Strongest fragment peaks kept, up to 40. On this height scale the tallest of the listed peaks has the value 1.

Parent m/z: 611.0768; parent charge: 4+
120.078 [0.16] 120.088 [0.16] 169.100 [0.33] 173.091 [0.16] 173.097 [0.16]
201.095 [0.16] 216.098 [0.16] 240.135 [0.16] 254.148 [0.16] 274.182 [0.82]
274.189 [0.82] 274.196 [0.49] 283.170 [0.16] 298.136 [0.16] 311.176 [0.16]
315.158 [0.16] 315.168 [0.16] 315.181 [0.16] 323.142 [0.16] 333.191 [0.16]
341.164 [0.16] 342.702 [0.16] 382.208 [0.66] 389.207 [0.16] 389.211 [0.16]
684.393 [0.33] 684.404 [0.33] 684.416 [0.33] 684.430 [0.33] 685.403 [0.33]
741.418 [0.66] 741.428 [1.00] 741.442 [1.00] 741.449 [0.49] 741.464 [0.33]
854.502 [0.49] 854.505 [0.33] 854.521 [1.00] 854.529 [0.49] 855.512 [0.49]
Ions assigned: y2 +VR (274.189), y3 +D (389.211), y6 +PVV (684.404), y6(2+) (342.702), y7 +G (741.428), y8 +I (854.505), b3 +AEP (298.136), a2 (173.091), internal PAA (240.135), internal GPV (254.148), internal PAAAA (382.208), imm. F (120.078)
Putative peptide: AEPAAAATTDAGFVSQVIGPVVDVR
Certainty: 90%
Also possible: none
PTMs: none; Monoisotopic mass: 2440.2598 Da; Precursor mass error: +7.5 ppm; Backbone bonds with an ion: 6 of 24; Precursor neutral mass: 2440.278 Da; Order not shown by the fragments: A1-P3, A4-V17, P20-V22, V24-R25

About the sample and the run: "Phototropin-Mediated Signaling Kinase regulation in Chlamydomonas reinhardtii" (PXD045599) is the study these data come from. The sample is from Chlamydomonas reinhardtii. The peptides result from digestion with trypsin. The instrument was TripleTOF 5600.